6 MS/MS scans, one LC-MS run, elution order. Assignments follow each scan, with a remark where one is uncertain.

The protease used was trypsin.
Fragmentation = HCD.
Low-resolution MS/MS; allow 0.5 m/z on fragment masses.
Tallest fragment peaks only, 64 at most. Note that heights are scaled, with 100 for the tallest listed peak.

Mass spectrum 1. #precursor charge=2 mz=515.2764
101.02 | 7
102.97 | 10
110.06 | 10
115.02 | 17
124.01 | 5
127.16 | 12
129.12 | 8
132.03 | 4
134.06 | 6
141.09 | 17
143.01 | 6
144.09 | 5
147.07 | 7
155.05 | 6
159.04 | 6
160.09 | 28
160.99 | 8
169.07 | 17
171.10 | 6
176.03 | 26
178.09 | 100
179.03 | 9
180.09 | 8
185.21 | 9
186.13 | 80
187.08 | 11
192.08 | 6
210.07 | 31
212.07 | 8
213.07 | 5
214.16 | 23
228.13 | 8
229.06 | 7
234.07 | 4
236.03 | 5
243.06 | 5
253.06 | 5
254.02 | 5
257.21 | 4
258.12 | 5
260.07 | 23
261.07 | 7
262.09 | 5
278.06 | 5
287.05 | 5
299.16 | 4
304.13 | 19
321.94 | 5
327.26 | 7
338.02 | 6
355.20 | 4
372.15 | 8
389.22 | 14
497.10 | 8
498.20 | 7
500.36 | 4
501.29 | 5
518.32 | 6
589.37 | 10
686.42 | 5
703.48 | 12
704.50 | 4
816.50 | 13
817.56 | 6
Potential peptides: no reliable match
Precursor neutral mass: 1028.538 Da

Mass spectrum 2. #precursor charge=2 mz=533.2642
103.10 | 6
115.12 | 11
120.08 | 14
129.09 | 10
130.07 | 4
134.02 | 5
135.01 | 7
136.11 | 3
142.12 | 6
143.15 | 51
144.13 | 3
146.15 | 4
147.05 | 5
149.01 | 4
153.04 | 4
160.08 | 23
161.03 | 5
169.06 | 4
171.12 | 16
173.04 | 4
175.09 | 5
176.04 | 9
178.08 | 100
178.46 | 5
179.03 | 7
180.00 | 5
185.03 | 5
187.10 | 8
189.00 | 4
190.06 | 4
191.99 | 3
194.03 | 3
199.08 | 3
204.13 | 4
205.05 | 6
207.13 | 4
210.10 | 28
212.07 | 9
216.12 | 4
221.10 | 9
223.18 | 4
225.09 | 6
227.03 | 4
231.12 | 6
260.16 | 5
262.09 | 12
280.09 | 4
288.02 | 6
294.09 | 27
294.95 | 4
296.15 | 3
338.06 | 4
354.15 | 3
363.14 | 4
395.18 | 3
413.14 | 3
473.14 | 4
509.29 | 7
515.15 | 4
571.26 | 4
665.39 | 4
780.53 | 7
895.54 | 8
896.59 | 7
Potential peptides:
  AVDDGVNTFK, 95%
Monoisotopic mass: 1064.5138 Da
Share of listed intensity explained: 28%
Bond coverage: 7 of 9
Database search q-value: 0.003
Precursor neutral mass: 1064.514 Da
Fragment matches:
143.15 a2
294.09 y2
171.12 b2
120.08 imm(F)
129.09 y1-H2O
895.54 y8
780.53 y7
509.29 y4
147.05 y1
153.04 b2-H2O
665.39 y6
395.18 y3

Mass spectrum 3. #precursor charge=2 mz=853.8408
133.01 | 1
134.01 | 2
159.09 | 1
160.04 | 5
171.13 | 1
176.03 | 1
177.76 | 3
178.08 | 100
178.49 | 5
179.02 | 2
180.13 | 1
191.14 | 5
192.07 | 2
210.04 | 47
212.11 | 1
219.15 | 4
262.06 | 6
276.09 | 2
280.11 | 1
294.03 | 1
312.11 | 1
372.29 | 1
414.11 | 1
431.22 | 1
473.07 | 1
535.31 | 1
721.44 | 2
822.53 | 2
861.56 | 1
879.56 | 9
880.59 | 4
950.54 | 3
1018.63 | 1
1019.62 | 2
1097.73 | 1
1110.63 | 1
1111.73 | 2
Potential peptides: none found
Precursor neutral mass: 1705.667 Da

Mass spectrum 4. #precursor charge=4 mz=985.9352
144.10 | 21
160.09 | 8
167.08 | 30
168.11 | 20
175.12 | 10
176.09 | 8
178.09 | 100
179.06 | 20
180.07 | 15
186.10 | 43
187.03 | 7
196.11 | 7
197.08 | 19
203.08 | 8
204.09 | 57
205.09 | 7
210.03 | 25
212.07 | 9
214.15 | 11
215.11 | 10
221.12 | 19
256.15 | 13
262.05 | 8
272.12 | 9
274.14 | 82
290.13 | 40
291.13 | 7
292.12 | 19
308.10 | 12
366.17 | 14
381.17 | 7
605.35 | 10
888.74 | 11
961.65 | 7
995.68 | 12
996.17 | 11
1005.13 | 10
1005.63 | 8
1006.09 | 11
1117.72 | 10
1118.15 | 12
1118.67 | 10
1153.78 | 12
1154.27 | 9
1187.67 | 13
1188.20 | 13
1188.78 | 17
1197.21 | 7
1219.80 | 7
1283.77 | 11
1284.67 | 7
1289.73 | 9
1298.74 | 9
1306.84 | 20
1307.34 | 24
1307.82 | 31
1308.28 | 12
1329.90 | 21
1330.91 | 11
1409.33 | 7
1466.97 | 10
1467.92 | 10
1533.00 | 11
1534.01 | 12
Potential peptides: no peptide assigned
Precursor neutral mass: 3939.712 Da

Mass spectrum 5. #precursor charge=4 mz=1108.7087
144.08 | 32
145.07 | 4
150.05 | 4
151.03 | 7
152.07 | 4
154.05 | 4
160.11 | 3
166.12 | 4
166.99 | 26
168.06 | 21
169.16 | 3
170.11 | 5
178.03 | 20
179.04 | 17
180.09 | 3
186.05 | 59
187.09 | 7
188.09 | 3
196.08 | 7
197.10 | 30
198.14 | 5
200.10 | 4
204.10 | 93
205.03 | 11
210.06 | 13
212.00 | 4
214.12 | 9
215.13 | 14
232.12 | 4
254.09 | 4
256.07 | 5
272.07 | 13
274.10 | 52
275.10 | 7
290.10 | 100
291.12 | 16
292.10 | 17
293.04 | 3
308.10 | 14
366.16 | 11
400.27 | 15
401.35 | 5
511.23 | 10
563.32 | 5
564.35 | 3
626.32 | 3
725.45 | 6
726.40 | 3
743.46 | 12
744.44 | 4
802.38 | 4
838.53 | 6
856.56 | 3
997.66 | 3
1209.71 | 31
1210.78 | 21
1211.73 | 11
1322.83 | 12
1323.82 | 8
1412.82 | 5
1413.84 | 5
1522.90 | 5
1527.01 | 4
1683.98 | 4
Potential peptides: no confident match
Precursor neutral mass: 4430.806 Da

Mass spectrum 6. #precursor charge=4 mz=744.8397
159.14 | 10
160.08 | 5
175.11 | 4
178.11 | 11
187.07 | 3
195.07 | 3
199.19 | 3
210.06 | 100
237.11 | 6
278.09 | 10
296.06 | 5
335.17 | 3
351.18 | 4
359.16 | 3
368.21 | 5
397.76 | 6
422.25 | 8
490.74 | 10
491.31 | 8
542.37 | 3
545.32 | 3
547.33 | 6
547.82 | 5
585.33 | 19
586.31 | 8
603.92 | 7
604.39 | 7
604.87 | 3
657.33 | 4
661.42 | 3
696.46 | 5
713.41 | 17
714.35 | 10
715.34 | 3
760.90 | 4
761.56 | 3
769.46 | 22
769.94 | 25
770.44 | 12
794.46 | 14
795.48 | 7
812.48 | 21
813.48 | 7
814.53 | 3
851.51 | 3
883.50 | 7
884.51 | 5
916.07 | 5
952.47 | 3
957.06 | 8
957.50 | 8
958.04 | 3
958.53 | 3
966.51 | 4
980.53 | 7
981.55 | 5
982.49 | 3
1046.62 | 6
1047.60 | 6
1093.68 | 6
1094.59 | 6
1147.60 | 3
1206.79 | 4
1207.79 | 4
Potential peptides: none found
Precursor neutral mass: 2975.330 Da